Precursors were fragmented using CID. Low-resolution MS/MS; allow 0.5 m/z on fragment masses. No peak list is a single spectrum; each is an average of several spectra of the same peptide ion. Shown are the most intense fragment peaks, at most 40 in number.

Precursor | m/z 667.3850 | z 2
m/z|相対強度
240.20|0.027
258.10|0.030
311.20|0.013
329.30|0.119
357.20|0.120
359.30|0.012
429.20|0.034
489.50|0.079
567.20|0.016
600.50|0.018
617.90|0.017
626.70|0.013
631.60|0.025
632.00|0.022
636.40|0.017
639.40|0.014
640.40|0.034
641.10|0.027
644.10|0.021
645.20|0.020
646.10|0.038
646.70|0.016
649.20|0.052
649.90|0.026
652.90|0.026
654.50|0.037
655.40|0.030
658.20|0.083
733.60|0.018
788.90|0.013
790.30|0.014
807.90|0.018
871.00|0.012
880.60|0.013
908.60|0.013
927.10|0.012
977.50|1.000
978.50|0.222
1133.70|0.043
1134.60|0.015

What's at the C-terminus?
Arginine (R).

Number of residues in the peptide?
12 residues long.

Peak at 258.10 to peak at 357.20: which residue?
Difference 99.10, in line with valine (V) (residue mass 99.07).

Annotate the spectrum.
y8: 977.50
y8++: 489.50
y10 +GV: 1133.70
b3 +VTG: 258.10
b4 +V: 357.20
b3-H2O: 240.20
a4: 329.30
prec-H2O++: 658.20
y8 13C: 978.50
y10 13C: 1134.60

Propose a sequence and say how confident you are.
VTGVPFNFLLAR [0.99]

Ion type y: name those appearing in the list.
y8 and y10.

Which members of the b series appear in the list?
b3 and b4.

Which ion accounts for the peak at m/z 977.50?
At m/z 977.50 the ion is y8, which denotes the last 8 residues (PFNFLLAR), charge 1+.